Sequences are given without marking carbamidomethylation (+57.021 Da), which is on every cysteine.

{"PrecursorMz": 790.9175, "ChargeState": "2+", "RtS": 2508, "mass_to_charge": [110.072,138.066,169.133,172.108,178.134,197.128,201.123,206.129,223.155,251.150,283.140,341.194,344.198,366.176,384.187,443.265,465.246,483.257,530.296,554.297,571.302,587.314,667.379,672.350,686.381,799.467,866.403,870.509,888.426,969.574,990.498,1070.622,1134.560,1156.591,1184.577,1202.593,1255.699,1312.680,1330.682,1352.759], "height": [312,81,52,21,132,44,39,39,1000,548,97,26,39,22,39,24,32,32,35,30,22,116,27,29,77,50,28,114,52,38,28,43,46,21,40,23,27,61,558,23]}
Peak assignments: 341.194 -> y3; 571.302 -> y5; 672.350 -> y6; 888.426 -> y8; 1134.560 -> y10; 1330.682 -> y12; 251.150 -> b2; 1312.680 -> y12-18; 223.155 -> a2; 169.133 -> int. PV-28; 197.128 -> int. PV; 344.198 -> int. PVF; 443.265 -> int. PVFV; 110.072 -> Imm-H
Assignment: HIPVFVSETMVGHK (90%)
PTMs: none
Elemental formula: C72H113N19O19S
Calculated monoisotopic mass: 1579.8181 Da
Precursor error: +1.5 ppm
Matched intensity: 69%
Backbone bonds with an ion: 6 of 13
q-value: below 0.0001
Protein match: 30S ribosomal protein S19 (rpsS, A0ACD4B4A0)
Stretches of unproven order: H1-I2, P3-V4, F5-V6, S7-E8, M10-V11, G12-K14
Likely interfering peptide: VEPGQTVAIVGPTGAGK (2+, m/z 790.93): 530.296 -> y6; 587.314 -> y7; 686.381 -> y8; 799.467 -> y9; 870.509 -> y10; 969.574 -> y11; 1070.622 -> y12; 1255.699 -> y14; 1352.759 -> y15

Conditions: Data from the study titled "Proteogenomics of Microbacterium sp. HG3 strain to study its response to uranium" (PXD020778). Species sampled: Microbacterium sp. Sample conditions: strain: HG3. The digest was prepared with trypsin. Spectra from Q Exactive HF.